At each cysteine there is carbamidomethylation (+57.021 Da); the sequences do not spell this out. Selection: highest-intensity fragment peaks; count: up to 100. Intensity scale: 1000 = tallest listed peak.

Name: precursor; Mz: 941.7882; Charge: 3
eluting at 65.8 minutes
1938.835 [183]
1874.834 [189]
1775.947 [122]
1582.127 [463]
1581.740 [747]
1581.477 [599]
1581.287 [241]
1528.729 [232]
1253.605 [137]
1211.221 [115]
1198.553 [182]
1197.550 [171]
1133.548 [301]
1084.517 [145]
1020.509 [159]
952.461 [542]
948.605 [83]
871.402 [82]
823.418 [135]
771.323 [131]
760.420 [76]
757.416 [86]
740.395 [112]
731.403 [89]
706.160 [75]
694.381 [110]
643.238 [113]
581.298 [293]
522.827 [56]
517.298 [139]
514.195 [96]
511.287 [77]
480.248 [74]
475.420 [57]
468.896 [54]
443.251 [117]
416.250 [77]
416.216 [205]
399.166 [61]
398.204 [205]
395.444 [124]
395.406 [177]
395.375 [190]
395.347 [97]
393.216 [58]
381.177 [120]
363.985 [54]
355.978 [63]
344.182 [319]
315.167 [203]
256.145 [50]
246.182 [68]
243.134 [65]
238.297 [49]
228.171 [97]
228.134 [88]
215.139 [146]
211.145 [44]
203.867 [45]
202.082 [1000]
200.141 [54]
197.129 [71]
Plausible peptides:
* SNITLEVKPWDDEVNMEELTSM(+15.99)VK [secure, 99%]
Modifications: oxidation on M22 | Monoisotopic mass: 2822.3354 Da | Precursor mass error: +2.6 ppm | Share of listed intensity explained: 49% | Bond coverage: 13 of 23 | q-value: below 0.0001 | Organism: Schistosoma mansoni | Measured neutral mass: 2822.343 Da
Assignments: 202.082 is b2 | 228.171 is y2-H2O | 246.182 is y2 | 315.167 is b3 | 344.182 is int(TLE) | 393.216 is y3 | 398.204 is b4-H2O | 399.166 is int(PWD) | 416.216 is b4 | 416.250 is y4-CH4SO | 443.251 is b8++ | 480.248 is y4 | 511.287 is b5-H2O | 514.195 is int(PWDD) | 517.298 is y5-CH4SO | 581.298 is y5 | 643.238 is int(PWDDE) | 694.381 is y6 | 740.395 is b7-NH3 | 757.416 is b7 | 823.418 is y7 | 952.461 is y8 | 1133.548 is y10-CH4SO | 1197.550 is y10 | 1198.553 is y10 isotope | 1938.835 is y16

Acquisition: The sample was prepared from Schistosoma mansoni. Conditions of this sample: material: esophageal fragment; time: adult, 45 days after mouse infection. Cleavage enzyme: trypsin.